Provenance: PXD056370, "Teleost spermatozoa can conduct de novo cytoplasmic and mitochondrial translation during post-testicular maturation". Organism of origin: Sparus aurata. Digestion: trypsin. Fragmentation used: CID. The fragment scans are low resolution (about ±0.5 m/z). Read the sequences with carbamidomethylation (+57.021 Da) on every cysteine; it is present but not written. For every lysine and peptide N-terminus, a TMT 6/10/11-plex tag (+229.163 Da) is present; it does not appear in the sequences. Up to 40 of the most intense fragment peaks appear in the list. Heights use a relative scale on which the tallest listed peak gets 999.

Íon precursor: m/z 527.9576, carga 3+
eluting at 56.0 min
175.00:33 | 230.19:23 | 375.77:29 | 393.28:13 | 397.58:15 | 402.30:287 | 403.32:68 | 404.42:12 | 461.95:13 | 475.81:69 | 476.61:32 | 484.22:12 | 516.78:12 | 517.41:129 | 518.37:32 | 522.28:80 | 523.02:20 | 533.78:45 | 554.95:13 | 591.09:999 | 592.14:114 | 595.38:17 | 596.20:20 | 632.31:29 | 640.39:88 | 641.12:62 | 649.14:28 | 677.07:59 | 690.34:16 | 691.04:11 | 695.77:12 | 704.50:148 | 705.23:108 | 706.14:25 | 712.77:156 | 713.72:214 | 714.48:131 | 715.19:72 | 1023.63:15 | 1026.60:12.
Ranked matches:
* YKAEDDVQR, probability 99%
PTMs: only the fixed ones | Formula: C63[13C]8H114N16[15N]2O22 | Calculated monoisotopic mass: 1580.8564 Da | Precursor error: -3.4 ppm | Protein: Heat shock protein 8 (HSPA8, A0A671U983) | Location: 525-533 | Stretches of unproven order: Y1-K2, A3-E4
Peaks accounted for: 175.00 is y(1); 375.77 is b(2)²⁺; 402.30 is y(3); 403.32 is y(3) 13C; 475.81 is b(4)²⁺; 517.41 is y(4); 518.37 is y(4) 13C; 522.28 is parent-H2O³⁺; 533.78 is b(5)²⁺; 591.09 is b(6)²⁺; 632.31 is y(5); 640.39 is b(7)²⁺; 704.50 is b(8)²⁺